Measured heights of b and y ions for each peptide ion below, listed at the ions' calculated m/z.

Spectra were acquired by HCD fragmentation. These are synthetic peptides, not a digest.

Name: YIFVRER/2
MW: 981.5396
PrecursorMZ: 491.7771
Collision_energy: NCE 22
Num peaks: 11
175.119 82 y1
277.155 67 b2
304.162 13 y2
353.703 47 y5(2+)
410.245 27 y6(2+)
424.223 12 b3
460.263 6 y3
559.331 7 y4
679.393 13 b5
706.399 67 y5
808.435 100 b6

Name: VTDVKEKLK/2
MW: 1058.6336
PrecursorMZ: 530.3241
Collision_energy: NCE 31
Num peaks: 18
147.113 27 y1
201.123 23 b2
260.197 11 y2
316.150 20 b3
323.218 3 y5(2+)
372.753 19 y6(2+)
388.292 6 y3
415.219 6 b4
430.266 38 y7(2+)
480.790 100 y8(2+)
517.334 14 y4
645.429 22 y5
672.356 8 b6
744.498 20 y6
800.451 8 b7
859.525 50 y7
913.535 16 b8
960.572 20 y8

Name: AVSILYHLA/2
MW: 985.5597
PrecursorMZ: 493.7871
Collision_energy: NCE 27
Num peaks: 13
171.113 46 b2
203.139 2 y2
258.145 13 b3
340.198 23 y3
365.218 1 y6(2+)
371.229 3 b4
408.734 2 y7(2+)
449.263 3 b8(2+)
503.261 23 y4
616.345 43 y5
729.429 14 y6
816.461 100 y7
915.530 1 y8

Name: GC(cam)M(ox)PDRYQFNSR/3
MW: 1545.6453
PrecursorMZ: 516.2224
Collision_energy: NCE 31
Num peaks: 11
175.119 2 y1
218.059 11 b2
365.095 2 b3
376.194 2 y3
485.746 11 y7(2+)
523.262 6 y4
543.260 3 y8(2+)
591.786 100 y9(2+)
651.321 2 y5
665.304 34 y10(2+)
814.384 2 y6

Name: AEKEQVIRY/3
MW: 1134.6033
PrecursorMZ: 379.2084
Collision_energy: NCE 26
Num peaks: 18
182.081 2 y1
201.087 13 b2
226.137 2 y3(2+)
229.616 2 b4(2+)
275.671 2 y4(2+)
293.645 3 b5(2+)
329.182 8 b3
338.182 28 y2
404.222 2 y6(2+)
451.266 100 y3
458.225 5 b4
468.269 81 y7(2+)
532.790 63 y8(2+)
550.335 39 y4
586.283 21 b5
678.393 21 y5
685.352 2 b6
807.436 43 y6

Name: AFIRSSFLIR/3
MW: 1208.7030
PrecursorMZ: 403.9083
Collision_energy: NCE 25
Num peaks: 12
175.119 3 y1
219.113 5 b2
288.203 6 y2
401.287 9 y3
439.764 6 y7(2+)
488.298 1 b4
496.306 100 y8(2+)
548.355 3 y4
569.840 37 y9(2+)
662.362 3 b6
722.420 2 y6
809.430 2 b7

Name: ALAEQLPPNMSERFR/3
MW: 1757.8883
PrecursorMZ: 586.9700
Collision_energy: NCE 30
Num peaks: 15
175.119 4 y1
185.128 24 b2
256.166 8 b3
385.208 1 b4
413.205 1 y6(2+)
478.288 2 y3
513.267 1 b5
518.753 6 y8(2+)
567.280 100 y9(2+)
623.822 29 y10(2+)
626.351 1 b6
687.851 28 y11(2+)
752.372 25 y12(2+)
787.891 50 y13(2+)
1133.552 3 y9

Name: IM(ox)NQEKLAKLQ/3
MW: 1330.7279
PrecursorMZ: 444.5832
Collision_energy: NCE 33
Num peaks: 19
147.076 100 y1
260.160 69 y2
261.127 18 b2
286.692 5 y5(2+)
350.739 8 y6(2+)
375.170 7 b3
388.255 41 y3
459.293 66 y4
479.290 6 y8(2+)
503.228 8 b4
536.311 55 y9(2+)
536.795 49 b9(2+)
572.377 50 y5
609.829 99 y10(2+)
700.472 19 y6
760.366 12 b6
829.514 18 y7
957.573 4 y8
1072.582 6 b9